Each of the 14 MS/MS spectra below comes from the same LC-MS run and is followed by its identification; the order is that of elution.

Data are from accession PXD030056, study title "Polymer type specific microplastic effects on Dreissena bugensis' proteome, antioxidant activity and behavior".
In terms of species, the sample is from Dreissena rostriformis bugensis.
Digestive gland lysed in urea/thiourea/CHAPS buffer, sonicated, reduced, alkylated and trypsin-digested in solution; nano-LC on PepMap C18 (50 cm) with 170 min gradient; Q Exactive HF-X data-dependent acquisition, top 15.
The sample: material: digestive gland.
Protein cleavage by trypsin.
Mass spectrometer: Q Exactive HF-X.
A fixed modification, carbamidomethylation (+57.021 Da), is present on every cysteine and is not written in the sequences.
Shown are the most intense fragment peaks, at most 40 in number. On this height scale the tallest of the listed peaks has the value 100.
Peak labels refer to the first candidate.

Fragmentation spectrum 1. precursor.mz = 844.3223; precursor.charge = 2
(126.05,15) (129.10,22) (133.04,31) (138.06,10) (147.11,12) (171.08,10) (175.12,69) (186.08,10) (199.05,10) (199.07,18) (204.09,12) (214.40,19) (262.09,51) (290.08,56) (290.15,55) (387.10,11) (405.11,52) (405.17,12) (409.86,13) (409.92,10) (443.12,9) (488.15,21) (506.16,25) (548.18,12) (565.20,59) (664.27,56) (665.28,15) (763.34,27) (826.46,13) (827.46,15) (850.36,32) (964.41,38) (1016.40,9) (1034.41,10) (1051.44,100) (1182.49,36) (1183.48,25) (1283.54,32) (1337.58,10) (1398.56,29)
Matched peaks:
m/z 1051.44: y9
m/z 175.12: y1
m/z 565.20: y4
m/z 290.08: b2
m/z 664.27: y5
m/z 290.15: y2
m/z 405.11: b3
m/z 262.09: a2
m/z 964.41: y8
m/z 1182.49: y10
m/z 850.36: y7
m/z 1283.54: y11
m/z 133.04: a1
m/z 1398.56: y12
m/z 763.34: y6
m/z 506.16: b4
m/z 488.15: b4-H2O
m/z 405.17: y3
m/z 548.18: y4-NH3
m/z 387.10: b3-H2O
m/z 1034.41: y9-NH3
Proposed sequence: CEDTMSNSVVCDDR 99%
Formula: C62H102N20O29S3
Theoretical neutral mass: 1686.6284 Da
Bond coverage: 12 of 13
Observed mass: 1686.630 Da
Residues the ladder does not order: C1-E2

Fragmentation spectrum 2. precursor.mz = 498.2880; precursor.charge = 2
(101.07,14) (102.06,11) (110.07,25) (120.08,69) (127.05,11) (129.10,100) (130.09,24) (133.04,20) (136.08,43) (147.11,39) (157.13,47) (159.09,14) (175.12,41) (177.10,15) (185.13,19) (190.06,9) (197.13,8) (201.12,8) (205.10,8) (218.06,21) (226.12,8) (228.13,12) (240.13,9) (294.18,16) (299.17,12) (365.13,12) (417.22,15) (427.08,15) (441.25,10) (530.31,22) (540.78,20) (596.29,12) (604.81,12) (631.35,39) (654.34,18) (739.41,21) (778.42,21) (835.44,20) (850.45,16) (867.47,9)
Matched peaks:
m/z 129.10: y1-H2O
m/z 120.08: Imm-F
m/z 147.11: y1
m/z 130.09: y1-NH3
m/z 739.41: y6
m/z 294.18: y2
m/z 850.45: y7-NH3
m/z 101.07: Imm-Q
m/z 299.17: QGI internal
m/z 441.25: y3
m/z 240.13: b2-NH3
m/z 867.47: y7
Proposed sequence: KQGIQFFK 99%
Formula: C48H74N12O11
Theoretical neutral mass: 994.5600 Da
Bond coverage: 5 of 7
Observed mass: 994.561 Da
Residues the ladder does not order: G3-Q5

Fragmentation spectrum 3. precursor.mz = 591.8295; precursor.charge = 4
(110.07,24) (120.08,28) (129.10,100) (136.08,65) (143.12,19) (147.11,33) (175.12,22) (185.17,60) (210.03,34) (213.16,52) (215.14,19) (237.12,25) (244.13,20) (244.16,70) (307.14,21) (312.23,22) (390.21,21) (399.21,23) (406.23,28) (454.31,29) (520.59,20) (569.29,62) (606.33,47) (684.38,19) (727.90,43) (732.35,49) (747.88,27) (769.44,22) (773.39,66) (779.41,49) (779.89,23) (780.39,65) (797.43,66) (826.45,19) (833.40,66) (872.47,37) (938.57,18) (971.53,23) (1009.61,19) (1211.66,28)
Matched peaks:
m/z 129.10: y1-H2O
m/z 244.16: y2
m/z 797.43: b7
m/z 780.39: b7-NH3
m/z 779.41: b7-H2O
m/z 606.33: y11 2+
m/z 727.90: y14 2+
m/z 147.11: y1
m/z 454.31: y4
m/z 1211.66: y11
m/z 399.21: b3
m/z 769.44: a7
m/z 390.21: b7-H2O 2+
m/z 244.13: SGV internal
m/z 684.38: y13 2+
m/z 1009.61: y9
m/z 826.45: y16-NH3 2+
m/z 938.57: y8
Proposed sequence: NQRPISTISGVSDAEINKPLPK 90%
Formula: C102H174N30O34
Theoretical neutral mass: 2363.2809 Da
Bond coverage: 10 of 21
Observed mass: 2363.289 Da
Residues the ladder does not order: N1-R3, P4-T7, G10-V11, S12-D13, E15-K18, P19-L20

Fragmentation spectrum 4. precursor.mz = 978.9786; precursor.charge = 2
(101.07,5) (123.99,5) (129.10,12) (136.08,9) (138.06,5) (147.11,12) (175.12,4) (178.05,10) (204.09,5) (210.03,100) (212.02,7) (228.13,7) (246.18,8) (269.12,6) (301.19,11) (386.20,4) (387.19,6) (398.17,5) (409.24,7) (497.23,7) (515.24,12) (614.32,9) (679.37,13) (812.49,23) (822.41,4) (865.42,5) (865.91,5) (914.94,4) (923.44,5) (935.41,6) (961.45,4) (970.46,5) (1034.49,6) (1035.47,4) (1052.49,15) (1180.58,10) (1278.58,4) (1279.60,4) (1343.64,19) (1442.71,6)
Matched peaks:
m/z 1343.64: y11
m/z 1052.49: y9
m/z 679.37: y6
m/z 129.10: y1-H2O
m/z 147.11: y1
m/z 515.24: b6
m/z 1180.58: y10
m/z 136.08: Imm-Y
m/z 614.32: b7
m/z 246.18: y2
m/z 497.23: b6-H2O
m/z 409.24: y3
m/z 228.13: b3
m/z 1442.71: y12
m/z 387.19: KEE internal
m/z 970.46: p-NH3 2+
m/z 865.42: y15 2+
m/z 923.44: y8
m/z 101.07: a2
m/z 914.94: y16 2+
m/z 386.20: b5
m/z 1279.60: b12 13C
m/z 1035.47: y9-NH3
m/z 1278.58: b12
Proposed sequence: GAVSAEVYKEEDAAQYVK 99%
Formula: C86H133N21O31
Theoretical neutral mass: 1955.9476 Da
Bond coverage: 12 of 17
Observed mass: 1955.943 Da
Residues the ladder does not order: G1-A2, S4-A5, E11-D12, A13-Q15

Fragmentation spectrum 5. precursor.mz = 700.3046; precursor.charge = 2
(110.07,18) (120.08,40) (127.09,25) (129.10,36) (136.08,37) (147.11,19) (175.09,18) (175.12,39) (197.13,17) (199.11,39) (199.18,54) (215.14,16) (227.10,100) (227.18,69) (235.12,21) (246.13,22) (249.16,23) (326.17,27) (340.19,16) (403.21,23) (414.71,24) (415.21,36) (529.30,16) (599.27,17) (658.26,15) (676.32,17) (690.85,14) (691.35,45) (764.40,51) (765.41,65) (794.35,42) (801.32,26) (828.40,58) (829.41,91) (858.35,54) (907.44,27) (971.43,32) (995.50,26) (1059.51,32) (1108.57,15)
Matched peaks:
m/z 858.35: y7
m/z 794.35: y7-CH4SO
m/z 136.08: Imm-Y
m/z 129.10: y1-H2O
m/z 971.43: y8
m/z 907.44: y8-CH4SO
m/z 801.32: y6
m/z 147.11: y1
m/z 175.09: a2
m/z 599.27: y10 2+
Proposed sequence: AMPEIGPYCM[+15.9949]SK 90%
Formula: C59H94N14O19S3
Theoretical neutral mass: 1398.5982 Da
Bond coverage: 5 of 11
Observed mass: 1398.595 Da
Residues the ladder does not order: A1-M2, P3-E4, P7-S11

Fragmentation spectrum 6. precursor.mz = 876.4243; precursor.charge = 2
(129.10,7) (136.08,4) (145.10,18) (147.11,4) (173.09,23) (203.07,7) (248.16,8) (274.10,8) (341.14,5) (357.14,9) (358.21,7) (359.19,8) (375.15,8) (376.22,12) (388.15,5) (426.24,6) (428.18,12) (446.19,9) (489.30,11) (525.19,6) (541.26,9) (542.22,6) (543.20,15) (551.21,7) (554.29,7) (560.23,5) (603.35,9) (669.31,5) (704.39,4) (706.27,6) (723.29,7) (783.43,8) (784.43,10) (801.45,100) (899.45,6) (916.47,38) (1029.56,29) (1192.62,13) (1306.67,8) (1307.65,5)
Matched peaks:
m/z 801.45: y7
m/z 916.47: y8
m/z 1029.56: y9
m/z 173.09: b2
m/z 145.10: a2
m/z 543.20: b6-NH3
m/z 1192.62: y10
m/z 376.22: y3
m/z 428.18: b5-H2O
m/z 489.30: y4
m/z 357.14: b4-H2O
m/z 603.35: y5
m/z 446.19: b5
m/z 359.19: y3-NH3
m/z 1306.67: y11
m/z 248.16: y2
m/z 783.43: y7-H2O
m/z 274.10: ASD internal
m/z 375.15: b4
m/z 358.21: y3-H2O
m/z 723.29: b7
m/z 554.29: PTNLQ internal
m/z 129.10: y1-H2O
m/z 203.07: SD internal
m/z 426.24: PTNL internal
m/z 542.22: b6-H2O
m/z 899.45: y8-NH3
m/z 388.15: SDAN internal
m/z 560.23: b6
m/z 704.39: y6
m/z 136.08: Imm-Y
m/z 147.11: y1
Proposed sequence: TASDANYLDPTNLQTK 99%
Formula: C74H118N20O29
Theoretical neutral mass: 1750.8374 Da
Bond coverage: 13 of 15
Observed mass: 1750.834 Da
Residues the ladder does not order: T1-A2, S3-D4

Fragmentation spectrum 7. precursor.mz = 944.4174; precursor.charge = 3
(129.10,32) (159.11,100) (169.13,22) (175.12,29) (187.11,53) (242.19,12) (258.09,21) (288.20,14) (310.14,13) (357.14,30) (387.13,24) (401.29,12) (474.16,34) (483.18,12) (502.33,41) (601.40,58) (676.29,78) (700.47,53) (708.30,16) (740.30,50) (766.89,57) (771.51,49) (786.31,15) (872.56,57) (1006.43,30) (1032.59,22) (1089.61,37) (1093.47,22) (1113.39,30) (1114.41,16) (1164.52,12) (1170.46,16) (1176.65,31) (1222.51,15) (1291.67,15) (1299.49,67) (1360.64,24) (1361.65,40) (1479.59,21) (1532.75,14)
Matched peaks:
m/z 159.11: a2
m/z 1299.49: b12
m/z 601.40: y5
m/z 766.89: y15 2+
m/z 872.56: y8
m/z 187.11: b2
m/z 700.47: y6
m/z 771.51: y7
m/z 502.33: y4
m/z 1089.61: y10
m/z 1176.65: y11
m/z 357.14: PGSD internal
m/z 175.12: y1
m/z 1032.59: y9
m/z 1170.46: b11
m/z 1291.67: y12
m/z 288.20: y2
m/z 401.29: y3
m/z 483.18: EEHS internal
Proposed sequence: SVADGEEEHSEEPGSDSGCTAVVTLIR 90%
Formula: C114H183N33O49S
Theoretical neutral mass: 2830.2563 Da
Bond coverage: 15 of 26
Observed mass: 2830.230 Da
Residues the ladder does not order: S1-V2, A3-E11, P13-S15

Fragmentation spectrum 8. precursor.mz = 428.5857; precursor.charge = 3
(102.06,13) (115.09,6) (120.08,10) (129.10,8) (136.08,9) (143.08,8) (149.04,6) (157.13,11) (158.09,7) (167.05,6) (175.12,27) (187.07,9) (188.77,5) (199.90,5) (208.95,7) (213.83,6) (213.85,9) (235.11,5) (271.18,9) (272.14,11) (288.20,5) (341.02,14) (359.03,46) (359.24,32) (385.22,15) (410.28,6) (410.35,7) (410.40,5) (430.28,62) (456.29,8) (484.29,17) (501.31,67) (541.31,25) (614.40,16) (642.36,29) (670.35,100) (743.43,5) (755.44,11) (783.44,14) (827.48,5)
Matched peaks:
m/z 670.35: b6
m/z 501.31: y5
m/z 430.28: y4
m/z 359.24: y3
m/z 642.36: a6
m/z 175.12: y1
m/z 541.31: b5
m/z 484.29: b4
m/z 614.40: y6
m/z 385.22: b3
m/z 783.44: b7
m/z 102.06: Imm-E
m/z 755.44: a7
m/z 272.14: b2
m/z 187.07: GE internal
m/z 271.18: y2-NH3
m/z 143.08: AA internal
m/z 456.29: a4
m/z 158.09: y1-NH3
m/z 115.09: AA-CO internal
m/z 288.20: y2
Proposed sequence: RDLVGELAAAIR 99%
Formula: C55H98N18O17
Theoretical neutral mass: 1282.7357 Da
Bond coverage: 10 of 11
Observed mass: 1282.735 Da
Residues the ladder does not order: R1-D2

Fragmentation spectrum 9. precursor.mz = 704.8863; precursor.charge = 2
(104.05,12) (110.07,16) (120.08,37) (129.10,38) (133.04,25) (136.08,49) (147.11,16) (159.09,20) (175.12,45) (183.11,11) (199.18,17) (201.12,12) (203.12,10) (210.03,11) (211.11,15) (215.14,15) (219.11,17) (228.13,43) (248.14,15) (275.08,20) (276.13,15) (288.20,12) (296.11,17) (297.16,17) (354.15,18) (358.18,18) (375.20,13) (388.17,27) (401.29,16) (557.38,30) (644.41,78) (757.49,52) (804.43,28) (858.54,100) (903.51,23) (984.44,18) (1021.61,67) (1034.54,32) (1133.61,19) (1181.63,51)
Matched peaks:
m/z 858.54: y8
m/z 644.41: y6
m/z 1021.61: y9
m/z 757.49: y7
m/z 1181.63: y10
m/z 136.08: Imm-Y
m/z 175.12: y1
m/z 228.13: b2
m/z 557.38: y5
m/z 388.17: b3
m/z 133.04: Imm-C(cam)
m/z 275.08: NC internal
m/z 401.29: y3
m/z 215.14: TL internal
m/z 211.11: b2-NH3
m/z 201.12: LS internal
m/z 288.20: y2
m/z 183.11: LS-H2O internal
Proposed sequence: INCYTLSGVLLR 99%
Formula: C62H105N17O18S
Theoretical neutral mass: 1407.7544 Da
Bond coverage: 9 of 11
Observed mass: 1407.758 Da
Residues the ladder does not order: I1-N2, G8-V9

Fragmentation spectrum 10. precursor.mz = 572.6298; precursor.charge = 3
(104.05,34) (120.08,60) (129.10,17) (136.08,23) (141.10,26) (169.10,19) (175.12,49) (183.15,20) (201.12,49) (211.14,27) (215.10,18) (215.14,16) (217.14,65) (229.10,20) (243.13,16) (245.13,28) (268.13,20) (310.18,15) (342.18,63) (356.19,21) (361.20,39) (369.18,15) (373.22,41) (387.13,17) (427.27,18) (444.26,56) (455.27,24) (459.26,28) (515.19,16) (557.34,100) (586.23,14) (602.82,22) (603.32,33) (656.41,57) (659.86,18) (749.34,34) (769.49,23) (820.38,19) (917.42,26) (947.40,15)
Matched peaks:
m/z 557.34: y5
m/z 120.08: Imm-F
m/z 656.41: y6
m/z 444.26: y4
m/z 175.12: y1
m/z 373.22: y3
m/z 769.49: y7
m/z 356.19: y3-NH3
m/z 215.10: b2
m/z 387.13: PEC internal
m/z 515.19: PECQ internal
m/z 947.40: b8
m/z 586.23: PECQA internal
Proposed sequence: VDFPECQALVLAPTR 99%
Formula: C76H122N20O23S
Theoretical neutral mass: 1714.8712 Da
Bond coverage: 7 of 14
Observed mass: 1714.868 Da
Residues the ladder does not order: V1-D2, F3-A8, P13-T14

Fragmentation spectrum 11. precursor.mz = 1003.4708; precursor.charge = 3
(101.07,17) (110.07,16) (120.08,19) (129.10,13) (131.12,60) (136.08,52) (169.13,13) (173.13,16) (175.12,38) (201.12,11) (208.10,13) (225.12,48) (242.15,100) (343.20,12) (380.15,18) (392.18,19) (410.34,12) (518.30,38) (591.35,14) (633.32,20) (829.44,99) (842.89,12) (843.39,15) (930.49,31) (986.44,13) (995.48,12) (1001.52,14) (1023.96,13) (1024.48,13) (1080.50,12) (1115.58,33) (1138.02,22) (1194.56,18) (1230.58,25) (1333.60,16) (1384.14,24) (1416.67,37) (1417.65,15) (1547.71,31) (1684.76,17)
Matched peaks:
m/z 242.15: b2
m/z 829.44: y7
m/z 136.08: Imm-Y
m/z 225.12: b2-NH3
m/z 518.30: y4
m/z 175.12: y1
m/z 1416.67: y12
m/z 1115.58: y10
m/z 930.49: y8
m/z 1547.71: y13
m/z 1230.58: y11
m/z 1384.14: y23 2+
m/z 1138.02: y19 2+
m/z 633.32: y5
m/z 392.18: DYI internal
m/z 1194.56: y20 2+
m/z 380.15: TDY internal
m/z 101.07: Imm-Q
m/z 1684.76: y14
m/z 110.07: Imm-H
m/z 1333.60: y22 2+
m/z 1417.65: b24 2+
m/z 843.39: y14 2+ 13C
m/z 1001.52: y9
m/z 1023.96: y17 2+
m/z 842.89: y14 2+
m/z 1080.50: y18 2+
m/z 343.20: b3
Proposed sequence: LQTDYIDLYQAHMWDNATPVDETLR 99%
Formula: C133H198N34O44S
Theoretical neutral mass: 3007.4022 Da
Bond coverage: 17 of 24
Observed mass: 3007.391 Da
Residues the ladder does not order: L1-Q2, D4-Y5, Y9-A11, P19-V20, E22-L24

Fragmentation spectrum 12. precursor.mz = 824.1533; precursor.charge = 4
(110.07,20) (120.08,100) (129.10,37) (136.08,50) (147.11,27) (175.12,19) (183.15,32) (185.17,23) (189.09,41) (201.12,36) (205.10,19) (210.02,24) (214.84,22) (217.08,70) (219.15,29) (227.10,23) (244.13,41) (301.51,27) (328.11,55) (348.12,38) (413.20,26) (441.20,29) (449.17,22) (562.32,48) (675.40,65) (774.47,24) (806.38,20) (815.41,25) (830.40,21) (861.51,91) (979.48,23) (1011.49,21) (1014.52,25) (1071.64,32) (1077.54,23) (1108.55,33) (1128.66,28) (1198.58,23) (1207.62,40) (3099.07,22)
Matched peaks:
m/z 120.08: Imm-F
m/z 861.51: y8
m/z 217.08: b2
m/z 675.40: y6
m/z 562.32: y5
m/z 189.09: a2
m/z 348.12: b3
m/z 129.10: y1-H2O
m/z 201.12: LS internal
m/z 1071.64: y10
m/z 1128.66: y11
m/z 147.11: y1
m/z 774.47: y7
m/z 227.10: PE internal
m/z 449.17: b4
Proposed sequence: SEMTPEELSQREQEEFNTGPLSVLTQSVK 90%
Formula: C139H225N37O53S
Theoretical neutral mass: 3292.5769 Da
Bond coverage: 10 of 28
Observed mass: 3292.584 Da
Residues the ladder does not order: S1-E2, P5-T18, P20-L21, T25-V28

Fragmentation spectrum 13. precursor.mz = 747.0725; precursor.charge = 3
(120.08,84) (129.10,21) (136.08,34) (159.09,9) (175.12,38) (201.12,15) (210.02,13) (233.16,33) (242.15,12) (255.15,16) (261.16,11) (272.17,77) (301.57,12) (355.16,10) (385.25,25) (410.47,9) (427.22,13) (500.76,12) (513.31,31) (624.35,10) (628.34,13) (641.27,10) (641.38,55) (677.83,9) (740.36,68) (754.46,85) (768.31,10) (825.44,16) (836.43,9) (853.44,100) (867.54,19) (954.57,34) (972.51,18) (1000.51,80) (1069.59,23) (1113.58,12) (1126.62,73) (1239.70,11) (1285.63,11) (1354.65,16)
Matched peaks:
m/z 853.44: b7
m/z 754.46: y6
m/z 120.08: Imm-F
m/z 1000.51: b8
m/z 272.17: y2
m/z 1126.62: y10
m/z 740.36: b6
m/z 641.38: y5
m/z 175.12: y1
m/z 954.57: y8
m/z 233.16: IF-CO internal
m/z 513.31: y4
m/z 385.25: y3
m/z 1069.59: y9
m/z 867.54: y7
m/z 972.51: a8
m/z 825.44: a7
m/z 1354.65: b12-H2O
m/z 255.15: y2-NH3
m/z 201.12: SI internal
m/z 427.22: b7 2+
m/z 242.15: LQ internal
m/z 1113.58: b9
m/z 500.76: b8 2+
m/z 261.16: IF internal
m/z 1239.70: y11
m/z 1285.63: b11
m/z 624.35: y5-NH3
m/z 677.83: b12-H2O 2+
Proposed sequence: EREPEVIFIGDSILQQLPR 99%
Formula: C100H163N27O31
Theoretical neutral mass: 2238.2008 Da
Bond coverage: 13 of 18
Observed mass: 2238.196 Da
Residues the ladder does not order: E1-V6

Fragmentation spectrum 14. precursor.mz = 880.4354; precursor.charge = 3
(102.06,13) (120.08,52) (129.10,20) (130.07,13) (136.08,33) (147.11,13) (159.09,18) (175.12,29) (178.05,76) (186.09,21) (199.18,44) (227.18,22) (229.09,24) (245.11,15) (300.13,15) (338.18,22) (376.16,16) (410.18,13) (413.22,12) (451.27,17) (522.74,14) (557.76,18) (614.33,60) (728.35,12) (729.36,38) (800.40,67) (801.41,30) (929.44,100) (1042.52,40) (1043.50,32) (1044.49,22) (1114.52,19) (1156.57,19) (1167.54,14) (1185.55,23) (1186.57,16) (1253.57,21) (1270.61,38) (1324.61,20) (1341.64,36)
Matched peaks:
m/z 929.44: y7
m/z 800.40: y6
m/z 614.33: y4
m/z 199.18: a2
m/z 1042.52: y8
m/z 729.36: y5
m/z 1270.61: y10
m/z 1341.64: y11
m/z 136.08: Imm-Y
m/z 175.12: y1
m/z 229.09: NN internal
m/z 1185.55: b11
m/z 338.18: y2
m/z 227.18: b2
m/z 1253.57: y10-NH3
m/z 186.09: AN internal
m/z 1324.61: y11-NH3
m/z 1156.57: y9
m/z 1114.52: b10
m/z 159.09: Imm-W
m/z 451.27: y3
m/z 300.13: ANN internal
m/z 1167.54: b11-H2O
m/z 102.06: Imm-E
m/z 413.22: IANN internal
m/z 728.35: b7
Proposed sequence: LLSNGDQWEAAIANNLEADYLYR 90%
Formula: C117H175N31O39
Theoretical neutral mass: 2638.2663 Da
Bond coverage: 15 of 22
Observed mass: 2638.284 Da
Residues the ladder does not order: S3-Q7, W8-A10